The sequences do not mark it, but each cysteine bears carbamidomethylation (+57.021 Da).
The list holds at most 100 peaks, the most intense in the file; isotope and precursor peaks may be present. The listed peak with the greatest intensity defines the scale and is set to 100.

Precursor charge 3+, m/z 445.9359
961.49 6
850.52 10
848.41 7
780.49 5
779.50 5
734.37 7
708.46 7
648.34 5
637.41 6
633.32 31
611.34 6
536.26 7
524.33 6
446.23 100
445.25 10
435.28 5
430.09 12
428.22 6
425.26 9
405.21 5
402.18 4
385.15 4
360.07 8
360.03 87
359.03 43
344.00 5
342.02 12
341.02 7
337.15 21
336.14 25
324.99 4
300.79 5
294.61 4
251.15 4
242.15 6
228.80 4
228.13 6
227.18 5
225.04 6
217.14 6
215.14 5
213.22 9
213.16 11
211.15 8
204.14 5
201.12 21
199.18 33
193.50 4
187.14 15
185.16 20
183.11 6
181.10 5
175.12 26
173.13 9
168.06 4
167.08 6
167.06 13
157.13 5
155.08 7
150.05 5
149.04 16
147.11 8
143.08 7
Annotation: y1+ 175.12, y3+ 425.26, y4+ 524.33, y5+ 637.41, y6+ 708.46, y7+ 779.50, y8+ 850.52, b2+ 227.18, a2+ 199.18
Proposed sequence: LIQMAAALVHIR
Confidence: 99%
PTMs: none; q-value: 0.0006; Protein match: 2',5'-phosphodiesterase 12 (Pde12, Q6AXQ5); Protein positions: 467-478; Residues whose order the peaks leave open: Q3-M4, H10-I11

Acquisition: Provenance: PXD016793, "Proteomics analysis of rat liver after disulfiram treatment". Sample from Rattus norvegicus. Sample details: strain: Sprague-Dawley; material: liver; treatment: none (standard diet alone); dose: 0 mg/kg body weight; medium: standard diet; time: 12 weeks. Proteins were proteolysed with trypsin. Acquisition details: instrument Q Exactive, fragmentation HCD.